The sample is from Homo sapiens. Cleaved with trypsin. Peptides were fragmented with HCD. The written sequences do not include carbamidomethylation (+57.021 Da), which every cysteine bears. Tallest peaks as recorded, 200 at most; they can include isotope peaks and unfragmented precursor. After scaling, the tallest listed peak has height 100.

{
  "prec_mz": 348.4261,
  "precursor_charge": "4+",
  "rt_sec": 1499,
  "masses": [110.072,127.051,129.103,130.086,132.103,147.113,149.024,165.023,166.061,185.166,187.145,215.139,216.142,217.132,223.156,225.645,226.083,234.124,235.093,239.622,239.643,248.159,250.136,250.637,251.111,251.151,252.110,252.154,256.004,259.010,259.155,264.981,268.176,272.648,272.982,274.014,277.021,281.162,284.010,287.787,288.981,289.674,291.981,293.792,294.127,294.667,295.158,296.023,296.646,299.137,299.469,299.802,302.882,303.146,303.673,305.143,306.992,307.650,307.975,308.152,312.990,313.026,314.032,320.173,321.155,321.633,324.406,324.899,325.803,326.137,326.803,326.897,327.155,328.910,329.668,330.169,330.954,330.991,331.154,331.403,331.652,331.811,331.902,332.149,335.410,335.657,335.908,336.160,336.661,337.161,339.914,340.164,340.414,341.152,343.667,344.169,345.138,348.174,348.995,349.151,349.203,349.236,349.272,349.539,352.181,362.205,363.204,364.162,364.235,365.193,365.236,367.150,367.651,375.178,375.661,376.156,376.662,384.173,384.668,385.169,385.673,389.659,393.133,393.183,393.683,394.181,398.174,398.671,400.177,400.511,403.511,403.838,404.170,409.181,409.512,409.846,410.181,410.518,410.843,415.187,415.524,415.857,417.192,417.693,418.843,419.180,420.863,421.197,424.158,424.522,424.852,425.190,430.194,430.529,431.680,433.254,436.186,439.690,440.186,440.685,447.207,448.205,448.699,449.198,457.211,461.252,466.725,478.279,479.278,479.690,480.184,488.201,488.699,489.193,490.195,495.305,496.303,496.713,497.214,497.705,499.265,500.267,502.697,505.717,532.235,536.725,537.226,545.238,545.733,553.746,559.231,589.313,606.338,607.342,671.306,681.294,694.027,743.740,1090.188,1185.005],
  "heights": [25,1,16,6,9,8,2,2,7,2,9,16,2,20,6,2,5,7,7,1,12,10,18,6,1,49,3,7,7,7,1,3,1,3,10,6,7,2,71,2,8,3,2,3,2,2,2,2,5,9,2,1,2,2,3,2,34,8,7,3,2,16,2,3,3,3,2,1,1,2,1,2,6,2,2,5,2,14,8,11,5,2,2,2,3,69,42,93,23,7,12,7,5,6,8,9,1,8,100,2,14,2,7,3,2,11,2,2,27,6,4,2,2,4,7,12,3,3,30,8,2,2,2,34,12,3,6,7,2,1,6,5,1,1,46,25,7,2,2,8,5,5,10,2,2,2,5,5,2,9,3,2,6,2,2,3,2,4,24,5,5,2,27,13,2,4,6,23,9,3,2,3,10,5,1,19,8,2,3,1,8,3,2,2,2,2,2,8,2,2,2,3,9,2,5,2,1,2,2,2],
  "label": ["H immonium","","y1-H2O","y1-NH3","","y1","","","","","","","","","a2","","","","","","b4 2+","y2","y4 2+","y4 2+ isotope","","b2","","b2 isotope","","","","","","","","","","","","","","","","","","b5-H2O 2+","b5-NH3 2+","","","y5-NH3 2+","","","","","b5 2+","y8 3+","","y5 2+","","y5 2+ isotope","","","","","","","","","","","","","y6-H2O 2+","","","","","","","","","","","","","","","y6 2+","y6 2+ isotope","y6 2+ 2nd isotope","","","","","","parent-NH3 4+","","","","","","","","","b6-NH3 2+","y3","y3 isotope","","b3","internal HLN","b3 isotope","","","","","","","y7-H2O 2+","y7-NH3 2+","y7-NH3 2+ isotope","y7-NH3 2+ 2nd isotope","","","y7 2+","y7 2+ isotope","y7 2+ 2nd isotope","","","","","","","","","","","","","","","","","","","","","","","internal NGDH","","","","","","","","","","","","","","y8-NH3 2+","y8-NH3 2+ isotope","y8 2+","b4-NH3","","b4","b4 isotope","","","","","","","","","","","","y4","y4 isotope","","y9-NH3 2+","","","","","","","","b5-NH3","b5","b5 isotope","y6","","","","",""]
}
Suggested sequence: LHLNQNGDHNTK (0.99)
Modifications: none
Formula: C57H91N21O20
Calculated monoisotopic mass: 1389.6749 Da
Explained intensity: 36%
Backbone bonds with an ion: 10 of 11
From protein: COMM domain-containing protein 2 (COMMD2, Q86X83)
Precursor neutral mass: 1389.675 Da